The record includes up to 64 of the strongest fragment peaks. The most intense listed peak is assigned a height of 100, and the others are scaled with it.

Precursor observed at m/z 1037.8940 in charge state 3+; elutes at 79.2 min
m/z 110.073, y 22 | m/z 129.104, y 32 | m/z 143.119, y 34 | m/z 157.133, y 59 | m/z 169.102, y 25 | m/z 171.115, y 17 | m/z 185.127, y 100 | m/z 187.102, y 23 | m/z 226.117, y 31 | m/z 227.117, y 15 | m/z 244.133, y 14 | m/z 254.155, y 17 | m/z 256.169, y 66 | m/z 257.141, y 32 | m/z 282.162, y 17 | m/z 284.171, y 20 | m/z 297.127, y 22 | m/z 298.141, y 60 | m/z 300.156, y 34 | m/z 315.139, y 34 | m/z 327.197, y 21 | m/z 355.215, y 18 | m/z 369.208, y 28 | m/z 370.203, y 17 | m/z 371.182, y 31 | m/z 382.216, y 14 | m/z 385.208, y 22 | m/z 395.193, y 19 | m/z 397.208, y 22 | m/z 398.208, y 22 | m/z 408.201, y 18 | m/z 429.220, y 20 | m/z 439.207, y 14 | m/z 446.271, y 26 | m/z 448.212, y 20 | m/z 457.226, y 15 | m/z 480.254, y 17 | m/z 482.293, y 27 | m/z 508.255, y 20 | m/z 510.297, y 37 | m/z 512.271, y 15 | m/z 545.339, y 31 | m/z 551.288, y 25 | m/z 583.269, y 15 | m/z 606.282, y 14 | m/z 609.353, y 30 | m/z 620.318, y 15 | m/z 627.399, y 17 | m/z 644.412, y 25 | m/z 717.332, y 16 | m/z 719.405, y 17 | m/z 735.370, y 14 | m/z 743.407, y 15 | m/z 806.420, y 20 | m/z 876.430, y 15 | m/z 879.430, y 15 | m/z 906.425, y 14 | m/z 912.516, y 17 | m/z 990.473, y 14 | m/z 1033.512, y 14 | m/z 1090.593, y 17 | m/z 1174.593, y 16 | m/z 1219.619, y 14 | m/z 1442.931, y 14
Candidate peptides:
#1 AIAVEGQPAEVLVQQAEHLNADAIVVGNKK, 60%
#2 something else, 40%
Neutral mass: 3110.660 Da
Annotated peaks: 110.073 -> immonium H | 157.133 -> a2 | 185.127 -> b2 | 256.169 -> b3 | 298.141 -> internal PAE | 300.156 -> internal AVE | 397.208 -> internal PAEV | 446.271 -> y4 | 545.339 -> y5 | 644.412 -> y6

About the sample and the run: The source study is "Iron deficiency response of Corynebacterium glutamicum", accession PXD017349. The sample is from Corynebacterium glutamicum ATCC 13032. Experimental condition: strain: ATCC 13032; genotype: wild type; material: cells; medium: glucose minimal medium; time: late exponential phase; treatment: regular iron; dose: 36 µM iron. enzyme=trypsin. The data come from TripleTOF 6600.